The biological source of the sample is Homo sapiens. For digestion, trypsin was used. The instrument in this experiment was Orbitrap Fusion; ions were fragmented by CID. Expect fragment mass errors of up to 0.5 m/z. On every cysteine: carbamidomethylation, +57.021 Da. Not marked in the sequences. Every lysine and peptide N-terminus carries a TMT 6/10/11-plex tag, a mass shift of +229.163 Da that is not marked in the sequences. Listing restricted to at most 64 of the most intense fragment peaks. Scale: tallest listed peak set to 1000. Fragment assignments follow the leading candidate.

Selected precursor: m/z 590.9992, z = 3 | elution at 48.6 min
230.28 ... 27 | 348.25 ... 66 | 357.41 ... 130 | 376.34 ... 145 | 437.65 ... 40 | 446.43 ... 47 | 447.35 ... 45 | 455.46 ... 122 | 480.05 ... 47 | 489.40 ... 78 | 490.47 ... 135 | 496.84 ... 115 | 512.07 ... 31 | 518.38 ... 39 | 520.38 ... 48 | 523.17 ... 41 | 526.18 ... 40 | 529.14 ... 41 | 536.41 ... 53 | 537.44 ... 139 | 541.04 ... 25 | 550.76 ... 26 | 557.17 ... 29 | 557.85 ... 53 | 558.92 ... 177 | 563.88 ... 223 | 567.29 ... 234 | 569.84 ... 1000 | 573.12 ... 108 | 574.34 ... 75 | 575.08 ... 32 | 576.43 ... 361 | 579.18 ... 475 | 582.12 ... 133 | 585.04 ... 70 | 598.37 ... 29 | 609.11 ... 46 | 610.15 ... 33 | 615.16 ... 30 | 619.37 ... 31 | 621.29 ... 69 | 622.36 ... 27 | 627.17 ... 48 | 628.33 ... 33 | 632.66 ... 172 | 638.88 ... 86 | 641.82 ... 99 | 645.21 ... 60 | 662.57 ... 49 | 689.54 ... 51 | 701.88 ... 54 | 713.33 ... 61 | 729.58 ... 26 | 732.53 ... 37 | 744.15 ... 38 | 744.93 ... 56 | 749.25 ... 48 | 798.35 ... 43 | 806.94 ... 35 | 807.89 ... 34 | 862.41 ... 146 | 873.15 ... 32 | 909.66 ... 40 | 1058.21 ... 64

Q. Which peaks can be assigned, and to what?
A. 576.43: y3+, 862.41: b5+, 376.34: y1+, 357.41: y4++, 455.46: y6++, 641.82: b9++, 489.40: y2+, 621.29: b3+, 749.25: b4+, 909.66: y6+, 598.37: b8++, 622.36: b3+ isotope

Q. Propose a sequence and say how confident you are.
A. EM(ox)DQLPVHSIK - 0.99

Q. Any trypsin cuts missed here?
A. It has none.

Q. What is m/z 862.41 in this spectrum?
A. You are looking at b5+ at m/z 862.41, which corresponds to the first 5 residues (EMDQL), charge 1+.

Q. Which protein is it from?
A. General transcription factor 3C polypeptide 4 (GTF3C4, Q9UKN8), residues 365 to 375.

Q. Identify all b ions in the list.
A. b3, b4, b5, b8 and b9.